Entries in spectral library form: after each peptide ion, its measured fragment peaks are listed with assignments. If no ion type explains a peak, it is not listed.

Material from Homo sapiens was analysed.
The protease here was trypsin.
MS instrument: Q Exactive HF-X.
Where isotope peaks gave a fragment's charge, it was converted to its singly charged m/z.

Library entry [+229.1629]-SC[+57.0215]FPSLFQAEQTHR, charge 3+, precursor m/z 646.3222
101.071 = 1392 immonium Q
102.055 = 1509 immonium E
110.071 = 3256 immonium H
120.081 = 9436 immonium F
175.119 = 3602 y1
230.170 = 10000 whole tag
312.178 = 666 y2
317.202 = 771 b1
449.237 = 655 a2
477.233 = 3528 b2
541.284 = 921 y4
596.306 = 2232 a3
624.301 = 5175 b3
670.326 = 1136 y5
741.364 = 2754 y6
780.391 = 942 a5
790.376 = 2671 b5-18
808.386 = 3673 b5
852.397 = 973 y7-17
869.422 = 1864 y7
893.477 = 1148 a6
921.471 = 1905 b6
Estimated probability: 0.99

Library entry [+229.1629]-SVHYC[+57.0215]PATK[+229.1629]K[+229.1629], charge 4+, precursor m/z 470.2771
110.071 = 4273 immonium H
133.043 = 719 immonium C(cam)
136.076 = 4906 immonium Y
230.170 = 3081 whole tag
317.202 = 1242 b1
376.276 = 2243 y1
388.275 = 1051 a2
416.270 = 4659 b2
525.335 = 2081 a3
553.330 = 8101 b3
716.393 = 1007 b4
733.534 = 259 y2
834.581 = 1401 y3
848.429 = 906 a5
876.423 = 370 b5
905.618 = 1785 y4
1002.671 = 10000 y5
1162.701 = 2050 y6
1325.763 = 627 y7
Estimated probability: 0.99

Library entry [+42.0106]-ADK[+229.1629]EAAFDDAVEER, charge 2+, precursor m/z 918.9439
102.055 = 318 immonium E
120.081 = 493 immonium F
158.093 = 679 y1-17
171.113 = 252 AV internal
175.119 = 3079 y1
229.118 = 243 VE internal
230.170 = 3169 whole tag
287.135 = 353 y2-17
304.162 = 2452 y2
378.129 = 269 FDD internal
449.167 = 315 AFDD internal
586.342 = 401 b3
603.311 = 3684 y5
687.388 = 388 a4
715.384 = 1255 b4
718.337 = 2351 y6
786.421 = 1113 b5
857.458 = 1005 b6
862.419 = 253 y13(2+)
1004.525 = 324 b7
1051.473 = 401 y9
1119.555 = 1089 b8
1122.508 = 609 y10
1234.581 = 1704 b9
1305.616 = 948 b10
1533.729 = 386 b12
1608.809 = 3406 y12
1836.884 = 10000 precursor
Estimated probability: 0.99

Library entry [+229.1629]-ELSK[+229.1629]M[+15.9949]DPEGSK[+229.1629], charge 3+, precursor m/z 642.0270
230.170 = 2184 whole tag
331.217 = 239 a1
359.213 = 626 b1
376.276 = 688 y1
458.797 = 125 b4(2+)
459.298 = 141 b4(2+)+i
463.308 = 189 y2
472.298 = 275 b2
520.331 = 945 y3
649.370 = 209 y4
728.412 = 214 y5-18
746.425 = 5337 y5
999.624 = 195 b5-64
1114.651 = 10000 b6-64
1178.648 = 1843 b6
1340.745 = 181 b8-64
1388.778 = 188 y9-64
1501.859 = 185 y10-64
Estimated probability: 0.99